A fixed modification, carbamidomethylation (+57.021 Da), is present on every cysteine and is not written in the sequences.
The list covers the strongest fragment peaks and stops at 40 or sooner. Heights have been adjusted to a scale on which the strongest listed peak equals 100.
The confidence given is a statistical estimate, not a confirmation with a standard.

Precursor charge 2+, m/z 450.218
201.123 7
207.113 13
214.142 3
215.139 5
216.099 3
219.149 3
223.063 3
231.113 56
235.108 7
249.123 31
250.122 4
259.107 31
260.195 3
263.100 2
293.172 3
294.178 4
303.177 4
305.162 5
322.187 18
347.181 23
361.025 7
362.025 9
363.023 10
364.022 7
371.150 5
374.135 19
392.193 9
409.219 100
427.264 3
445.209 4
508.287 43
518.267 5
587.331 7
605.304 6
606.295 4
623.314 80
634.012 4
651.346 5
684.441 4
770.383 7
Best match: EFDVSFR 99%
Modifications: none; Formula: C41H58N10O13; Intensity explained: 66%; Backbone bonds with an ion: 5 of 6; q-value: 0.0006; Protein match: Zinc finger CCHC domain-containing protein 3 (ZCCHC3, Q9NUD5); Protein positions: 211-217; Organism: Homo sapiens; Order not fixed by the main ion series: F6-R7
Fragment annotation: 322.187 [y2+], 409.219 [y3+], 508.287 [y4+], 623.314 [y5+], 770.383 [y6+], 305.162 [y2-NH3+], 392.193 [y3-NH3+], 605.304 [y5-H2O+], 259.107 [b2-H2O+], 374.135 [b3-H2O+], 249.123 [a2+], 207.113 [internal SF-CO], 235.108 [internal SF], 263.100 [internal FD]

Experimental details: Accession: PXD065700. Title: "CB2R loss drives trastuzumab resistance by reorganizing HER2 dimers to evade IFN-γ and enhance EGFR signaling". Organism: Homo sapiens. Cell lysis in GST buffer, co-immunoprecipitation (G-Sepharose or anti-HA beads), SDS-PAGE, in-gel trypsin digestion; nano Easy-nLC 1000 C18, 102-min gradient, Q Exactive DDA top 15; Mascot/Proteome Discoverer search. Recorded for this sample: strain: HEK293T; material: cells; genotype: HER2 overexpression. Cleavage enzyme: trypsin. Run on Q Exactive, fragmented with HCD.